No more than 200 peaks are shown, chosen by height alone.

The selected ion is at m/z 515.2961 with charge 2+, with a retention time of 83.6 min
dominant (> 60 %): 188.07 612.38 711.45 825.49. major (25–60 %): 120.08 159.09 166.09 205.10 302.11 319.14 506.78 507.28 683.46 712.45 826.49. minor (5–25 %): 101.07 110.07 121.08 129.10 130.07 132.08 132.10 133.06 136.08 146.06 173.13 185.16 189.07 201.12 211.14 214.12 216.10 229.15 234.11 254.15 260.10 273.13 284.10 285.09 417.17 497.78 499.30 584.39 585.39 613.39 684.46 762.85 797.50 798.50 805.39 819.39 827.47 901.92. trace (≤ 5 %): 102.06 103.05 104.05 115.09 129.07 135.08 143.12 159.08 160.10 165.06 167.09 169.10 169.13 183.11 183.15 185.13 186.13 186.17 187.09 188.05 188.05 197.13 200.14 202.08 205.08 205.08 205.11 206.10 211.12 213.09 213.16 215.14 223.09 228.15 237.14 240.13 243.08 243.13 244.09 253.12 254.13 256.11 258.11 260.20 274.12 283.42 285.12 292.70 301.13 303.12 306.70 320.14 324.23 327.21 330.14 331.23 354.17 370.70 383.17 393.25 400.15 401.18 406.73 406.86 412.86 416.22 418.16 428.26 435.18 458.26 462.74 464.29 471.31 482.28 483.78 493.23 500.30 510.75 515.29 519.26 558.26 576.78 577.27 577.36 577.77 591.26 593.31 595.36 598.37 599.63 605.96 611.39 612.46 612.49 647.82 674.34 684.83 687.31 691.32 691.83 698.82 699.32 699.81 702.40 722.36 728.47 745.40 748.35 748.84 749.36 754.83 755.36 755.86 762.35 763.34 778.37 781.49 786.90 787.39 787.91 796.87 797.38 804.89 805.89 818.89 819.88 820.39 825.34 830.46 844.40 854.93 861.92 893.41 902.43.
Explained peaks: y1 +W = 205.10 | y2 +N = 319.14 | b2 +AR = 228.15 | b3 +V = 327.21 | b4 +T = 428.26 | b5 +A = 499.30 | b6 +L = 612.38 | b6 2+ = 306.70 | b7 +V = 711.45 | b8 +N = 825.49 | y1-H2O = 187.09 | y2-H2O = 301.13 | y2-NH3 = 302.11 | y3-NH3 = 401.18 | b2-NH3 = 211.12 | b6-NH3 = 595.36 | a6 = 584.39 | a7 = 683.46 | a8 = 797.50 | precursor-NH3 2+ = 506.78 | internal VT-CO = 173.13 | internal VT-H2O = 183.11 | internal AL = 185.13 | internal LV-CO = 185.16 | internal VN-CO = 186.13 | internal VT = 201.12 | internal LV = 213.16 | internal VN = 214.12 | immonium W = 159.09 | immonium W M+1 = 160.10 | internal LV-CO M+1 = 186.17 | y1 M+1 = 206.10 | y2-NH3 M+1 = 303.12 | y2 M+1 = 320.14 | b5 M+1 = 500.30 | precursor-NH3 2+ M+1 = 507.28 | a6 M+1 = 585.39 | b6 M+1 = 613.39 | a7 M+1 = 684.46 | b7 M+1 = 712.45 | a8 M+1 = 798.50
Interpretation: ARVTALVNW
Estimated probability: 0.99
Modified residues: none
Molecular formula: C47H76N14O12
Share of listed intensity explained: 52%
Protein: Chymotrypsinogen A (P00766)
Organism: Bos taurus
Measured neutral mass: 1028.578 Da

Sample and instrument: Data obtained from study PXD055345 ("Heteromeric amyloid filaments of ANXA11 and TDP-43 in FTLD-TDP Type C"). Species sampled: Homo sapiens. The sample: material: prefrontal cortex, sarkosyl-insoluble filament extract; clinical group: FTLD-TDP type C; extract: sarkosyl-insoluble, chymotrypsin digest; fraction: 3. Protein digestion was performed with chymotrypsin. Data were collected with HCD fragmentation on Q Exactive Plus.